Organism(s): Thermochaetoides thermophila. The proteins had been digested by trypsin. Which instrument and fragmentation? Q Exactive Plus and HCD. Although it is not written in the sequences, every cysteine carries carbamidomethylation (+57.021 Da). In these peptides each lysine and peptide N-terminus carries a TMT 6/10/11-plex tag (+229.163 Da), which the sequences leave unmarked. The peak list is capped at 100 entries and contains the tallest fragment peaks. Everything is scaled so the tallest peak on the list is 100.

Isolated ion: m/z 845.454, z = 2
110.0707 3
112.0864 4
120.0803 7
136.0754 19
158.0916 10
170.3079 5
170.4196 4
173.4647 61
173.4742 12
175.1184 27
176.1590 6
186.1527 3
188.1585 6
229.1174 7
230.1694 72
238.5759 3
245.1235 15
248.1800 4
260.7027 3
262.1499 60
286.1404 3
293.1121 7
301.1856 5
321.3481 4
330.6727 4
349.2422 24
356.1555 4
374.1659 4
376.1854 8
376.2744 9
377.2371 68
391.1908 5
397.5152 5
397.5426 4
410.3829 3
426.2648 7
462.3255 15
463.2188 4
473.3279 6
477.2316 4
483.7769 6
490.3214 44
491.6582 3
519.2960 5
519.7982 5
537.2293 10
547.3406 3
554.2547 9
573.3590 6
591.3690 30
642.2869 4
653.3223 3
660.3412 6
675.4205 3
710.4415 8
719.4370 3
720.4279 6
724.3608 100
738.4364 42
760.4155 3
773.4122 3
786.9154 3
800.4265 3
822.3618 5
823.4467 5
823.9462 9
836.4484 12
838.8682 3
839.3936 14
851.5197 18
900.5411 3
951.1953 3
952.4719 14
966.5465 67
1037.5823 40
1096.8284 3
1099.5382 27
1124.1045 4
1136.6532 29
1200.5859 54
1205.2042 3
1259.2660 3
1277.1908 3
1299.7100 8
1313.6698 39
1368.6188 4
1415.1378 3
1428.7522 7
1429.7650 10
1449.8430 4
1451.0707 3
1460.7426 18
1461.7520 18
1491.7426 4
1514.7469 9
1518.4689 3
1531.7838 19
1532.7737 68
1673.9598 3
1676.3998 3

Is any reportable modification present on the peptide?
Modifications to report: none.

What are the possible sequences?
FITFIDAVYESR
Match probability: 99%

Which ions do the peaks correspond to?
175.1184 y1, 262.1499 y2, 391.1908 y3, 554.2547 y4, 653.3223 y5, 724.3608 y6, 839.3936 y7, 952.4719 y8, 1099.5382 y9, 1200.5859 y10, 1313.6698 y11, 377.2371 b1, 490.3214 b2, 591.3690 b3, 738.4364 b4, 851.5197 b5, 966.5465 b6, 1037.5823 b7, 1136.6532 b8, 1299.7100 b9, 1428.7522 b10, 158.0916 y1-NH3, 245.1235 y2-NH3, 374.1659 y3-NH3, 537.2293 y4-NH3, 822.3618 y7-NH3, 573.3590 b3-H2O, 720.4279 b4-H2O, 349.2422 a1, 462.3255 a2, 710.4415 a4, 836.4484 parent-H2O(2+), 229.1174 int ID, 286.1404 int DAV, 293.1121 int YE, 376.1854 int FID, 463.2188 int AVYE, 477.2316 int TFID, 112.0864 Imm-R-NH3, 120.0803 Imm-F, 136.0754 Imm-Y, 230.1694 intact tag, 1429.7650 b10 iso1

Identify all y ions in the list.
y1, y2, y3, y4, y5, y6, y7, y8, y9, y10 and y11.

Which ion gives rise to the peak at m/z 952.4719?
The identity of the m/z 952.4719 peak is y8: the last 8 residues (IDAVYESR), charge 1+.

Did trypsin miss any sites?
Zero missed sites.